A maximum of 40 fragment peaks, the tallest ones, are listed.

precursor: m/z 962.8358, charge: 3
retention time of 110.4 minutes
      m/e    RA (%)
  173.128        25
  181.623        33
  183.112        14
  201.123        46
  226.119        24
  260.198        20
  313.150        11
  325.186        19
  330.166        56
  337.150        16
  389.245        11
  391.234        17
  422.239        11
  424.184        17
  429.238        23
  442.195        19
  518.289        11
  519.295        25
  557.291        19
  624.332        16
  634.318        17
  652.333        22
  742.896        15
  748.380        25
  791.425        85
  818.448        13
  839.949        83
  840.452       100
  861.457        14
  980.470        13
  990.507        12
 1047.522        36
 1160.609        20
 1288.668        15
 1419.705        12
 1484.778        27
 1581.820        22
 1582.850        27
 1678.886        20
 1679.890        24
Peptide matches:
* SLEVQPQSEPLPPPVQLGEITEEELK: high, 99%
Modified residues: none
Chemical formula: C128H208N30O45
Share of listed intensity explained: 87%
Bonds covered: 16 of 25
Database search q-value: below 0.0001
Order taken from the database: S1-L2, P6-L11, P14-V15, T21-E22, L25-K26
What each peak is: y15 2+ iso1 at 840.452 | y14 2+ at 791.425 | y15 2+ at 839.949 | b3 at 330.166 | b2 at 201.123 | y9 at 1047.522 | y13 at 1484.778 | PPPVQ internal at 519.295 | y6 at 748.380 | a2 at 173.128 | y15 iso1 at 1679.890 | QP internal at 226.119 | b4 at 429.238 | PQSEPL internal at 652.333 | y14 at 1581.820 | y15 at 1678.886 | y10 at 1160.609 | y2 at 260.198 | b5 at 557.291 | VQP internal at 325.186 | PQSE internal at 442.195 | PPPV internal at 391.234 | PVQLGE internal at 624.332 | y11 at 1288.668 | y13 2+ at 742.896 | y7 at 861.457 | b2-H2O at 183.112 | b9-H2O at 980.470 | y8 at 990.507 | y3 at 389.245 | PPVQ internal at 422.239 | y4 at 518.289 | PQS internal at 313.150

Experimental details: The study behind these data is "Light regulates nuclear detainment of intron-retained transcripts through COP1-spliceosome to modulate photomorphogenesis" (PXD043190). The sample is from Arabidopsis thaliana. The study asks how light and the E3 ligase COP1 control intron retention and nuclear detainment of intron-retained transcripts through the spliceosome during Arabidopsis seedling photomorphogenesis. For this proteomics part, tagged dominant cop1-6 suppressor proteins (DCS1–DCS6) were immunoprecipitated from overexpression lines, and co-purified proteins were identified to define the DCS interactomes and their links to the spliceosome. Cleaved with trypsin. The measurements used Orbitrap Fusion as the mass spectrometer and HCD for fragmentation.